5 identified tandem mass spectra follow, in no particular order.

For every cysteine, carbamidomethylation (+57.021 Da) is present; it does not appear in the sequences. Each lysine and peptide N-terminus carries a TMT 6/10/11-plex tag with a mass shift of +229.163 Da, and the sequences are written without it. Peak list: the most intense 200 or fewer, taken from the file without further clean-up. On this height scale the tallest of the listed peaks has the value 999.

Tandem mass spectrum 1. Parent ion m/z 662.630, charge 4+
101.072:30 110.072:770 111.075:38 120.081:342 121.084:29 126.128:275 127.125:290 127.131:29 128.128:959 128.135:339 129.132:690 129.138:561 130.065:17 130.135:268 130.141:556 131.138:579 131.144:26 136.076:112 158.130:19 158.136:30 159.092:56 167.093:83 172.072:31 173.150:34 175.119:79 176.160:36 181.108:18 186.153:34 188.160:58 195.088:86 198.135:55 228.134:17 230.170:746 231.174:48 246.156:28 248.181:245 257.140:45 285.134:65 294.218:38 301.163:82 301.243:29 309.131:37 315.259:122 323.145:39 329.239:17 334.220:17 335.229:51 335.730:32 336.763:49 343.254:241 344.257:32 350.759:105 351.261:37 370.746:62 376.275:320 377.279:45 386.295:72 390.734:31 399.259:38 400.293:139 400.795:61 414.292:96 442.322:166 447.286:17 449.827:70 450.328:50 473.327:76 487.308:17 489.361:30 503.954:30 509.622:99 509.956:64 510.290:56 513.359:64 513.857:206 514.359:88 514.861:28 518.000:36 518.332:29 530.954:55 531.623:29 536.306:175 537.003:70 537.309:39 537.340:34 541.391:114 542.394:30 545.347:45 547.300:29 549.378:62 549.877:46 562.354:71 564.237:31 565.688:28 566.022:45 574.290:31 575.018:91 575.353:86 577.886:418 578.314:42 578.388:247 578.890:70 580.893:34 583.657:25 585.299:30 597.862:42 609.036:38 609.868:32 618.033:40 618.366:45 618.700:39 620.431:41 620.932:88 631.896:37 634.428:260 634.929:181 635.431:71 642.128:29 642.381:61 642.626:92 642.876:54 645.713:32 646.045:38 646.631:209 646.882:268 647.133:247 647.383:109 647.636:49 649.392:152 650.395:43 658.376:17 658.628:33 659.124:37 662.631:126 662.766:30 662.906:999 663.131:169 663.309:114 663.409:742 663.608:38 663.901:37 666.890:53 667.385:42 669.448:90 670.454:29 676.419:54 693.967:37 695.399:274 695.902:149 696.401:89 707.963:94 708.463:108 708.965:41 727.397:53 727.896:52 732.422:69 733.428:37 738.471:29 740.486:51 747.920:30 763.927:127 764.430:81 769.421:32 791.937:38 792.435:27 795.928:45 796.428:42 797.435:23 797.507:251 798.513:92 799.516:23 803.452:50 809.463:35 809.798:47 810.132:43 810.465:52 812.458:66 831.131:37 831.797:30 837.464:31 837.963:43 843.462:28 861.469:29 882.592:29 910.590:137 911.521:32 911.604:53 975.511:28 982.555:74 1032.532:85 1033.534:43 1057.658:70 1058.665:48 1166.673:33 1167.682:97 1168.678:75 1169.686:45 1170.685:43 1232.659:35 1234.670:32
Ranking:
1. KLVVQAGLFHGNEM[+15.9949]LCK	0.95
Assignments:
Q immonium: 101.072
H immonium: 110.072
H immonium 13C: 111.075
F immonium: 120.081
F immonium 13C: 121.084
reporter ion: 126.128
reporter ion: 127.125
reporter ion: 127.131
reporter ion: 128.128
reporter ion: 128.135
reporter ion: 129.132
reporter ion: 129.138
reporter ion: 130.135
reporter ion: 130.141
reporter ion: 131.138
reporter ion: 131.144
whole tag: 230.170
whole tag 13C: 231.174
b1++: 294.218
internal-HGN: 309.131
b2++: 350.759
b2++ 13C: 351.261
y1: 376.275
y1 13C: 377.279
b3++: 400.293
b3++ 13C: 400.795
b4++: 449.827
b4++ 13C: 450.328
b5++: 513.857
b5++ 13C: 514.359
b5++ 13C2: 514.861
b10+++: 518.000
b10+++ 13C: 518.332
y2: 536.306
b11+++: 537.003
y2 13C: 537.309
b11+++ 13C: 537.340
b6++: 549.378
b6++ 13C: 549.877
b12+++: 575.018
b12+++ 13C: 575.353
b7++: 577.886
b7++ 13C: 578.388
b7++ 13C2: 578.890
b13+++: 618.033
b13+++ 13C: 618.366
b13+++ 13C2: 618.700
b8++: 634.428
b8++ 13C: 634.929
b8++ 13C2: 635.431
precursor-CH4SO++++: 646.631
precursor-CH4SO++++ 13C: 646.882
precursor-CH4SO++++ 13C2: 647.133
precursor-CH4SO++++ 13C3: 647.383
y3: 649.392
y3 13C: 650.395
precursor-NH3++++: 658.376
precursor-NH3++++ 13C: 658.628
precursor++++: 662.631
b9++: 707.963
b9++ 13C: 708.463
b9++ 13C2: 708.965
y4-CH4SO: 732.422
y4-CH4SO 13C: 733.428
y5-CH4SO: 861.469
y6-CH4SO: 975.511
y7-CH4SO: 1032.532
y7-CH4SO 13C: 1033.534

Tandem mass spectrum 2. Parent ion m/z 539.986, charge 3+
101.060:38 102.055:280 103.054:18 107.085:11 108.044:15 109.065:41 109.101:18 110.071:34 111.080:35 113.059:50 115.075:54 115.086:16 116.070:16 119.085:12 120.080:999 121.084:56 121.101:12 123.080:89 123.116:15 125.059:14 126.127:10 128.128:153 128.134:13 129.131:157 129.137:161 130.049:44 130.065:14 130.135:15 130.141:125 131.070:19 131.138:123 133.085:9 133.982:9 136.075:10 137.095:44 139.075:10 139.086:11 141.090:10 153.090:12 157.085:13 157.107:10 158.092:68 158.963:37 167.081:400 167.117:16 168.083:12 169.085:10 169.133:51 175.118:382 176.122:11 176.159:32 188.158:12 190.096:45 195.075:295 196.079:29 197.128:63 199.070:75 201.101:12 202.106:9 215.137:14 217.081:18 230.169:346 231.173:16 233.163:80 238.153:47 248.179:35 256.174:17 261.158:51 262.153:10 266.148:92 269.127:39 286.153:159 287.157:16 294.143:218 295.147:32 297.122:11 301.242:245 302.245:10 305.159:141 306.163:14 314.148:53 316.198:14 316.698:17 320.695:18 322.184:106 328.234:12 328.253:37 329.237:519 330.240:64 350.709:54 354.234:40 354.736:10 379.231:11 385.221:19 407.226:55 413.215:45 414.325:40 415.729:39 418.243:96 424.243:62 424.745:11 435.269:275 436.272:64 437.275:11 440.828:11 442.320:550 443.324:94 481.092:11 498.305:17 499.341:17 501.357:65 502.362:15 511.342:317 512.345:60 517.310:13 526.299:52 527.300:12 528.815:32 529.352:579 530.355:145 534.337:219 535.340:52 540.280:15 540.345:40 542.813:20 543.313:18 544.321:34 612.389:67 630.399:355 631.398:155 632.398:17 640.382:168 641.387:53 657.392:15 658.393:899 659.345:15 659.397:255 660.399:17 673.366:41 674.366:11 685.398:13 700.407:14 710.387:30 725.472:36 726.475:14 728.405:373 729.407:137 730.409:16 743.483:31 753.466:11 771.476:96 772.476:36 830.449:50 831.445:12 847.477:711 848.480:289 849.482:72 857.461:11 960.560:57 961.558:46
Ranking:
1. VLSEIFS[-18.0106]PVLFR	0.90
Assignments:
E immonium: 102.055
F immonium: 120.080
F immonium 13C: 121.084
reporter ion: 126.127
reporter ion: 128.128
reporter ion: 128.134
reporter ion: 129.131
reporter ion: 129.137
reporter ion: 130.135
reporter ion: 130.141
reporter ion: 131.138
internal-S[-18.0106]P-CO: 139.086
y1-H2O: 157.107
y1-NH3: 158.092
internal-S[-18.0106]P: 167.081
internal-S[-18.0106]P 13C: 168.083
internal-PV-CO: 169.133
y1: 175.118
y1 13C: 176.122
internal-PV: 197.128
internal-SE-H2O: 199.070
internal-SE: 217.081
whole tag: 230.169
whole tag 13C: 231.173
internal-IF-CO: 233.163
internal-IF: 261.158
internal-S[-18.0106]PV: 266.148
a1: 301.242
a1 13C: 302.245
y2-NH3: 305.159
y2-NH3 13C: 306.163
internal-FS[-18.0106]P: 314.148
y5++: 316.198
y2: 322.184
b1: 329.237
b1 13C: 330.240
y6++: 350.709
internal-S[-18.0106]PVL: 379.231
internal-FS[-18.0106]PV: 413.215
a2: 414.325
y7-NH3++: 415.729
y3-NH3: 418.243
y7++: 424.243
y7++ 13C: 424.745
y3: 435.269
y3 13C: 436.272
y3 13C2: 437.275
b2: 442.320
b2 13C: 443.324
a3: 501.357
a3 13C: 502.362
b3-H2O: 511.342
b3-H2O 13C: 512.345
y4-NH3: 517.310
b3: 529.352
b3 13C: 530.355
y4: 534.337
y4 13C: 535.340
a4: 630.399
a4 13C: 631.398
a4 13C2: 632.398
b4-H2O: 640.382
b4-H2O 13C: 641.387
b4: 658.393
b4 13C: 659.397
b4 13C2: 660.399
y6: 700.407
a5: 743.483
b5-H2O: 753.466
b5: 771.476
b5 13C: 772.476
y7-NH3: 830.449
y7-NH3 13C: 831.445
y7: 847.477
y7 13C: 848.480
y7 13C2: 849.482
y8: 960.560
y8 13C: 961.558

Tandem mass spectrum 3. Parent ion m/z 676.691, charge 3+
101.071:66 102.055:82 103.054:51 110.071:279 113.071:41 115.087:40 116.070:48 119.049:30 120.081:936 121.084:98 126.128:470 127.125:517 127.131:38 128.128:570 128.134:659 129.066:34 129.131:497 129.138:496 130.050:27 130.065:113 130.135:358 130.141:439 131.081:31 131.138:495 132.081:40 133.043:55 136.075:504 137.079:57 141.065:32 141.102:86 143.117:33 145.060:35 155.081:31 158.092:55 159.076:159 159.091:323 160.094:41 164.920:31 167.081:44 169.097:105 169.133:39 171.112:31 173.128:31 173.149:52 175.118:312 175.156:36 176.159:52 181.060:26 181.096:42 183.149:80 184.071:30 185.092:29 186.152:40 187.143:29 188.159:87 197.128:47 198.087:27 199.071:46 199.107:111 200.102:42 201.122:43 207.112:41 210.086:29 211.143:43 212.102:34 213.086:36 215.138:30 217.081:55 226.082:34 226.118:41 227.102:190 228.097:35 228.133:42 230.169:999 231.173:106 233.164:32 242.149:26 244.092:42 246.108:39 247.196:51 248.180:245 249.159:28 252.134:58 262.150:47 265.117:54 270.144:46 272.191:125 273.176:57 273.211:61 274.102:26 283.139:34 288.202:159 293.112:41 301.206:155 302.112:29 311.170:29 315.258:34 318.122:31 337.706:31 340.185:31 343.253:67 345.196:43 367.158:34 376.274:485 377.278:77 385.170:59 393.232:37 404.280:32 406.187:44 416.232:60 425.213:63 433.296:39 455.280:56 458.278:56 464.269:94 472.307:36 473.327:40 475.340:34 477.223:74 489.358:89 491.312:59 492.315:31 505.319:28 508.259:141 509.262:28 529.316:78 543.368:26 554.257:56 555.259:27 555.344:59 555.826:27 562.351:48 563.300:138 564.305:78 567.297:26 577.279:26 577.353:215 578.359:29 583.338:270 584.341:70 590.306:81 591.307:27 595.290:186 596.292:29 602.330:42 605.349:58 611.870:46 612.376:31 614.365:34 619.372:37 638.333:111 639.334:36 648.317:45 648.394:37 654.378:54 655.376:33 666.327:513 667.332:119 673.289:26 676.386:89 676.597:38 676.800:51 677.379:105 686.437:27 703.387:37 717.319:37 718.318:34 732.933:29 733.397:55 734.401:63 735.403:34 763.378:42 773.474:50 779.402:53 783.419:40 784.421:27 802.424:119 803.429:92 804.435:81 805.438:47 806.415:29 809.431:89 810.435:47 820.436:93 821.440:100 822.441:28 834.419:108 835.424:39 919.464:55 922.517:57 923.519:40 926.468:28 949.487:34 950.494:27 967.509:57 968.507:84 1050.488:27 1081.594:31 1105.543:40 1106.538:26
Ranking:
1. APGQPELWDTLLAACR as its M+1 isotope	0.98
Assignments:
Q immonium: 101.071
E immonium: 102.055
reporter ion: 126.128
reporter ion: 127.125
reporter ion: 127.131
reporter ion: 128.128
reporter ion: 128.134
reporter ion: 129.131
reporter ion: 129.138
reporter ion: 130.135
reporter ion: 130.141
reporter ion: 131.138
C(cam) immonium: 133.043
y1-NH3: 158.092
W immonium: 159.091
W immonium 13C: 160.094
y1: 175.118
whole tag: 230.169
whole tag 13C: 231.173
a1: 273.211
b1: 301.206
y2-NH3: 318.122
y3: 406.187
b3: 455.280
y4: 477.223
a4: 555.344
b4: 583.338
b4 13C: 584.341
y5: 590.306
y5 13C: 591.307
y6: 703.387
b6: 809.431
b6 13C: 810.435
y8: 919.464
b7: 922.517
b7 13C: 923.519
y9: 1105.543
y9 13C: 1106.538

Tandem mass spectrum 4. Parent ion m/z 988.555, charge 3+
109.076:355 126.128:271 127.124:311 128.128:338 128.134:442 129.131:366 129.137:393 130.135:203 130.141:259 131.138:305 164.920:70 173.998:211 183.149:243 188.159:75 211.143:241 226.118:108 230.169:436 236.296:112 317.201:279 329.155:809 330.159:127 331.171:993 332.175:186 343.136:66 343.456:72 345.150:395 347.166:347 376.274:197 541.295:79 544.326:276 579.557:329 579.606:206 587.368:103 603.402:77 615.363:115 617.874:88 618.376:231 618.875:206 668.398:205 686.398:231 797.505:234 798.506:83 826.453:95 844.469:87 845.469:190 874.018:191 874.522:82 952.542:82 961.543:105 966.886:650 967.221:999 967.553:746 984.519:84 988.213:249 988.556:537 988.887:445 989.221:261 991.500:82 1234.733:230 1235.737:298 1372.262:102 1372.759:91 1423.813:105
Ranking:
1. SLNAASAM[+15.9949]GPAPLLSTPPSRPPQVK as its M+2 isotope	0.90
Assignments:
reporter ion: 126.128
reporter ion: 127.124
reporter ion: 128.128
reporter ion: 128.134
reporter ion: 129.131
reporter ion: 129.137
reporter ion: 130.135
reporter ion: 130.141
reporter ion: 131.138
internal-GPA: 226.118
whole tag: 230.169
b1: 317.201
y1: 376.274
b3: 544.326
a4: 587.368
y3: 603.402
b4: 615.363
y9++: 617.874
y9++ 13C: 618.376
y9++ 13C2: 618.875
y10++: 668.398
b5: 686.398
y5: 797.505
y5 13C: 798.506
b7-H2O: 826.453
b7: 844.469
b7 13C: 845.469
b8: 991.500
y9: 1234.733
y9 13C: 1235.737

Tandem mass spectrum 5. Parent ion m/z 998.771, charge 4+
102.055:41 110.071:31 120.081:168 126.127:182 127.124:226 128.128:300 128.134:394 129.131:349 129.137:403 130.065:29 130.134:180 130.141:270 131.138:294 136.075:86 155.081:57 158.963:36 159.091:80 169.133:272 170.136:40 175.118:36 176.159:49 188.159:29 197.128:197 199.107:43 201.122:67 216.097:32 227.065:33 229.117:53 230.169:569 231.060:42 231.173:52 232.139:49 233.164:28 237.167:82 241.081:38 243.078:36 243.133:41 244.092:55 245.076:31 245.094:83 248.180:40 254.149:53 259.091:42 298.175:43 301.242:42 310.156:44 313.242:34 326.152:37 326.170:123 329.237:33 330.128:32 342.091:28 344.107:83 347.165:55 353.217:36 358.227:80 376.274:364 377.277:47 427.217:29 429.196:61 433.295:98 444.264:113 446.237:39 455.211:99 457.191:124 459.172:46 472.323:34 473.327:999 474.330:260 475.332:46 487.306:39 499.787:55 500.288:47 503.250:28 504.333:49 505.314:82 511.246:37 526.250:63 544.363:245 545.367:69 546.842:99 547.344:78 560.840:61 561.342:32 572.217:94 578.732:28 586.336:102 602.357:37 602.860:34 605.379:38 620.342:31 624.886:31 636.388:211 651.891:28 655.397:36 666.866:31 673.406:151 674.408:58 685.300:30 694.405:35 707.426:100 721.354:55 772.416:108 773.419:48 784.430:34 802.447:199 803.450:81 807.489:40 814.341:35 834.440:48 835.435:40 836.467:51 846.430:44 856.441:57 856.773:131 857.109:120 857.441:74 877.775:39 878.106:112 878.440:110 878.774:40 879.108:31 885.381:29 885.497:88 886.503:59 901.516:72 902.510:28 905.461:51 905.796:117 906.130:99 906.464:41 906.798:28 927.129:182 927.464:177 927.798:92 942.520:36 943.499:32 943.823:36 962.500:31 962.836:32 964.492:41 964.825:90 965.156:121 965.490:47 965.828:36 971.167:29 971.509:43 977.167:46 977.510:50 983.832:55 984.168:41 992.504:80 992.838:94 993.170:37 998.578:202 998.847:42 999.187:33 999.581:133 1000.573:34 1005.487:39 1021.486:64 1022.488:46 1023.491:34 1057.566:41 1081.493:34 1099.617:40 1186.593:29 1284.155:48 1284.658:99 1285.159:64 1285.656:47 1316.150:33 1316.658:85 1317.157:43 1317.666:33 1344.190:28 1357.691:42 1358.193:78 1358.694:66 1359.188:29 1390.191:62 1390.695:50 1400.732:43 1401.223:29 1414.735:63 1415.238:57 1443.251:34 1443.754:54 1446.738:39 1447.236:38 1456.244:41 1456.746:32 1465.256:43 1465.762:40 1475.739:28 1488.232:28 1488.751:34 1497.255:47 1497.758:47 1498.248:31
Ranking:
1. VDKATFM[+15.9949]VGSYGPRPEEYEFLTPVEEAPK as its M+2 isotope	0.85
Assignments:
E immonium: 102.055
F immonium: 120.081
reporter ion: 126.127
reporter ion: 127.124
reporter ion: 128.128
reporter ion: 128.134
reporter ion: 129.131
reporter ion: 129.137
reporter ion: 130.134
reporter ion: 130.141
reporter ion: 131.138
Y immonium: 136.075
whole tag: 230.169
whole tag 13C: 231.173
y2++: 237.167
internal-TPV: 298.175
a1: 301.242
internal-PVE: 326.170
b1: 329.237
internal-EEA: 330.128
y1: 376.274
y1 13C: 377.277
internal-TPVE: 427.217
internal-VEEA: 429.196
b2: 444.264
internal-PVEE: 455.211
y2: 473.327
y2 13C: 474.330
y2 13C2: 475.332
b5++: 487.306
y7++: 499.787
y7++ 13C: 500.288
internal-PVEEA: 526.250
y3: 544.363
y3 13C: 545.367
b6++: 560.840
b6++ 13C: 561.342
y4-H2O: 655.397
y4: 673.406
y4 13C: 674.408
y5-H2O: 784.430
y5: 802.447
y5 13C: 803.450
b19+++: 877.775
b19+++ 13C: 878.106
b19+++ 13C2: 878.440
b19+++ 13C3: 878.774
y6: 901.516
b21+++: 964.492
b21+++ 13C: 964.825
b21+++ 13C2: 965.156
b21+++ 13C3: 965.490
y8: 1099.617
b19++: 1316.150
b19++ 13C: 1316.658
b19++ 13C2: 1317.157
b19++ 13C3: 1317.666
b22-NH3++: 1488.232

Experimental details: The sample analysed here came from Mus musculus. The sample: material: CD4+ T cell blasts; extract: streptavidin affinity purification; mixed: p110δ-AviTag vs control pull-down, unstimulated vs TCR-stimulated. Proteins were digested with trypsin. Instrument: Q Exactive Plus; fragmentation: HCD.